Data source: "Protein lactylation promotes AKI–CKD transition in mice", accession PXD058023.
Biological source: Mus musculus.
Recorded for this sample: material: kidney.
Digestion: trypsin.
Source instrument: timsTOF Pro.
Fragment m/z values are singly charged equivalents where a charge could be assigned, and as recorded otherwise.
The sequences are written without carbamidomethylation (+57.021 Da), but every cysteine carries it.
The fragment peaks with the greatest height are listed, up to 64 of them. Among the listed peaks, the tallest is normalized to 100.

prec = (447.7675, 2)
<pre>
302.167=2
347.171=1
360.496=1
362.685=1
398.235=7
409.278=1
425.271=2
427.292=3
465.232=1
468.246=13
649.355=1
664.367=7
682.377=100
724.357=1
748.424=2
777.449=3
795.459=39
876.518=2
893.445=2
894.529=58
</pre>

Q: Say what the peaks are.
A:
468.246 y4+
682.377 y5+ +K(+86.04)
795.459 y6+ +I
398.235 y6++
427.292 b3+ +VIK(+86.04)
748.424 b6+ +SYA
664.367 y5-H2O+
777.449 y6-H2O+
409.278 b3-H2O+
894.529 p+
465.232 internal K(+86.04)SY

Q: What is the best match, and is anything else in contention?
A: VIK(+86.04)SYAK
Match probability: 90%
Could also be: none

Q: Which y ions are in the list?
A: y4, y5 and y6.

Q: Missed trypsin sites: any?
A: It has none.

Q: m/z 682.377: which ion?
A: You are looking at y5+ at m/z 682.377, which corresponds to the last 5 residues (KSYAK), charge 1+.

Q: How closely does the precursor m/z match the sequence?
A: The m/z should be 447.7684 in theory, so the error is -2.0 ppm.